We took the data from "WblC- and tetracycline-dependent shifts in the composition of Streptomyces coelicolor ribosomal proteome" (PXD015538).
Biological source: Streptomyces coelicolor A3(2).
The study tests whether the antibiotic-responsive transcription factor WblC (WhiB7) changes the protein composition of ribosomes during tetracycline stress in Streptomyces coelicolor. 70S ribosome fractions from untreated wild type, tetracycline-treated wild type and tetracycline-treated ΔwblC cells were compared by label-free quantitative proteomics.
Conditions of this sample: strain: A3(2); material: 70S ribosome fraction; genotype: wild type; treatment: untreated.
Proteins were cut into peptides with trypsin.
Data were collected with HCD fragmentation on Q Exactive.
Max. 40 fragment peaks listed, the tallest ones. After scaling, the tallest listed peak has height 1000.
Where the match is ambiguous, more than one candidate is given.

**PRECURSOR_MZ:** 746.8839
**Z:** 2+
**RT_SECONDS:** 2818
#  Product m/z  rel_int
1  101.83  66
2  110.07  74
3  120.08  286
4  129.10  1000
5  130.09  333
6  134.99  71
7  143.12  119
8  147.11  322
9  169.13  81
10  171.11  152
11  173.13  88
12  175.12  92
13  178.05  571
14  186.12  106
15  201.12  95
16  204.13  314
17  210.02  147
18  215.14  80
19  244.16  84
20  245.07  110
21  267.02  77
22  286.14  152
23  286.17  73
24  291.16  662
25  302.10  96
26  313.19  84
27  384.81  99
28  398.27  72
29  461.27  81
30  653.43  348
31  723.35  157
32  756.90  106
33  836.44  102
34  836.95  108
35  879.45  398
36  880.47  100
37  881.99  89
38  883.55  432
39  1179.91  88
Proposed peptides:
  LGDEAKGVFDAVSGK (99%)
Mods: none
Molecular formula: C65H105N17O23
Precursor error: -2.5 ppm
Backbone bonds with an ion: 7 of 14
Protein: Secreted protein (SCO5798, O69974)
Protein positions: 391-405
Taxon: Streptomyces coelicolor
Stretches of unproven order: L1-G2, E4-K6, G7-D10, A11-V12
Ion assignments:
120.08  Imm-F
129.10  y1-H2O
130.09  y1-NH3
143.12  a2
147.11  y1
171.11  b2
186.12  y2-H2O
204.13  y2
286.14  b3
291.16  y3
302.10  int GDE
461.27  y5
879.45  y9